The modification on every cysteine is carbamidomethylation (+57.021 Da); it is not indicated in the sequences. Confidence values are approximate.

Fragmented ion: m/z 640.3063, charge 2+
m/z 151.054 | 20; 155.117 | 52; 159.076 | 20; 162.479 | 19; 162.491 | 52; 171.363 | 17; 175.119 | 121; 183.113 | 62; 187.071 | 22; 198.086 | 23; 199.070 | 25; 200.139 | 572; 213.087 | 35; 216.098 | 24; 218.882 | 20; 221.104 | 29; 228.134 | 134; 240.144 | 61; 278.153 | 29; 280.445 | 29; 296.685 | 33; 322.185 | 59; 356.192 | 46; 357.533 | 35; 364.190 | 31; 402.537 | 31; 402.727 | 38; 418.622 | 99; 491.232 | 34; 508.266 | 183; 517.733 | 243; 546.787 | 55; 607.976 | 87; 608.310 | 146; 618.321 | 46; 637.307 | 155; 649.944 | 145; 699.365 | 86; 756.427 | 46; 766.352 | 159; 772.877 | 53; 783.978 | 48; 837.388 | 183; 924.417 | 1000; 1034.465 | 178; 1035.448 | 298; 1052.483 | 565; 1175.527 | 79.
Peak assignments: 175.119 = y(1), 322.185 = y(2), 508.266 = y(3), 637.307 = y(4), 766.352 = y(5), 837.388 = y(6), 924.417 = y(7), 1052.483 = y(8), 228.134 = b(2), 356.192 = b(3), 1034.465 = y(8)-18, 1035.448 = y(8)-17, 517.733 = y(8)-18^2, 200.139 = a(2), 159.076 = int(SA), 198.086 = int(QS-18), 216.098 = int(QS)
Peptide: NIQSAEEWFR (0.99)
Elemental formula: C57H82N16O18; Bonds covered: 8 of 9; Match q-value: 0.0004; Neutral mass: 1278.598 Da; Residues whose order the peaks leave open: N1-I2

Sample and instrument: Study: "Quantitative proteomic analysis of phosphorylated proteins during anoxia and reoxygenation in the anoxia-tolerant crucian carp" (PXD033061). This one is from Carassius carassius. The sample: material: brain; extract: phosphopeptides (TiO2 enrichment). The proteins underwent trypsin digestion. The data come from Q Exactive.